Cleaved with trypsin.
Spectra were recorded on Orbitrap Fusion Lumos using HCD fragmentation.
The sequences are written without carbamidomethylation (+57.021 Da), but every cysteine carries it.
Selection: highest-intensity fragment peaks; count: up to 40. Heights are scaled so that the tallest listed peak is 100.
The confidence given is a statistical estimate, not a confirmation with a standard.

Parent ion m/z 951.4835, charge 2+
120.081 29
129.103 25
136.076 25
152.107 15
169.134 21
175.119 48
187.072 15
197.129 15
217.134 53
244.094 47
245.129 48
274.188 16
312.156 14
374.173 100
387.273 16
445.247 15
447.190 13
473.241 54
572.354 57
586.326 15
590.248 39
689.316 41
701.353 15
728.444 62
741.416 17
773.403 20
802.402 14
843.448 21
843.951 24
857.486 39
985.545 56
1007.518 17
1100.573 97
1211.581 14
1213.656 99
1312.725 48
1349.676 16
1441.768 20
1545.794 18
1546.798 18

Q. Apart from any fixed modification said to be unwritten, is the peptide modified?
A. No, there is none to report.

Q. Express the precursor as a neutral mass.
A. 1900.952 Da, obtained as 2 × (m/z − 1.00728).

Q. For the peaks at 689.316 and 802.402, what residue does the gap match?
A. The residue matching the gap of 113.086 is leucine or isoleucine (L/I), residue mass 113.084.

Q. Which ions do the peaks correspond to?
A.
m/z 120.081: imm. F
m/z 175.119: y1
m/z 187.072: internal EG
m/z 217.134: internal PF-CO
m/z 244.094: internal DQ
m/z 245.129: internal PF
m/z 274.188: y2
m/z 374.173: internal PFE
m/z 387.273: y3
m/z 473.241: internal PFEV
m/z 572.354: y5
m/z 586.326: internal PFEVL
m/z 590.248: b5
m/z 689.316: b6
m/z 701.353: internal PFEVLD
m/z 728.444: y7
m/z 802.402: b7
m/z 843.448: y15++
m/z 843.951: y15++ M+1
m/z 857.486: y8
m/z 985.545: y9
m/z 1100.573: y10
m/z 1213.656: y11
m/z 1312.725: y12
m/z 1441.768: y13

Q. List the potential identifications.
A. TDPFEVLDQEGVGQLVR
P(correct): 0.99
Other possibilities: n/a

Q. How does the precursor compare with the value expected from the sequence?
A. theoretical_mz=951.4838; error=-0.3 ppm.

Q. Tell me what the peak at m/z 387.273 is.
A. m/z 387.273, ion y3, the last 3 residues (LVR), charge 1+.

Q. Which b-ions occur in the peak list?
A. b5, b6 and b7.

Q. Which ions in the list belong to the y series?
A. y1, y2, y3, y5, y7, y8, y9, y10, y11, y12, y13 and y15.